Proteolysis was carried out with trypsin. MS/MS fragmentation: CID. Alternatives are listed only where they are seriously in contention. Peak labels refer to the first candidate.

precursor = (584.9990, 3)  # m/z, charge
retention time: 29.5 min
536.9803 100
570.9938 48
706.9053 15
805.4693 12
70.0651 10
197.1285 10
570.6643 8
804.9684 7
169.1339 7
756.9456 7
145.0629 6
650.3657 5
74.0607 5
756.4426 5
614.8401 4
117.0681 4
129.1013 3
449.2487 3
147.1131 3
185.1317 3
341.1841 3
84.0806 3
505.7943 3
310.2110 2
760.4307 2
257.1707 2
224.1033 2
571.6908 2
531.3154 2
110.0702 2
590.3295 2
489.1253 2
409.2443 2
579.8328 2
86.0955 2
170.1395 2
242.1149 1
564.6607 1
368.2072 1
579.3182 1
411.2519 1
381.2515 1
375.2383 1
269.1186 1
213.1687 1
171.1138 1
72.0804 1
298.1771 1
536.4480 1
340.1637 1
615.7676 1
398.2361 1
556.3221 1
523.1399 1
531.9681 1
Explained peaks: 147.1131 (y1); 74.0607 (y1^2); 590.3295 (y5); 760.4307 (y7); 449.2487 (y8^2); 505.7943 (y9^2); 579.3182 (y10^2); 614.8401 (y11^2); 650.3657 (y12^2); 706.9053 (y13^2); 756.4426 (y14^2); 804.9684 (y15^2); 536.9803 (y15^3); 145.0629 (b1); 242.1149 (b2); 341.1841 (b3); 129.1013 (y1-H2O); 224.1033 (b2-H2O); 117.0681 (a1); 381.2515 (int PVLA); 70.0651 (imm. P); 72.0804 (imm. V); 84.0806 (imm. K-NH3); 86.0955 (imm. L/I); 110.0702 (imm. H); 756.9456 (y14^2 13C); 805.4693 (y15^2 13C)
Ranked matches:
1. (+43.01)-TPVLAAFLHGISNNKK | 85%
Calculated mass: 1751.9683 Da | Explained intensity: 66% | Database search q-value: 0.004 | Observed mass: 1751.975 Da | Order not fixed by the main ion series: G10-I11, S12-K15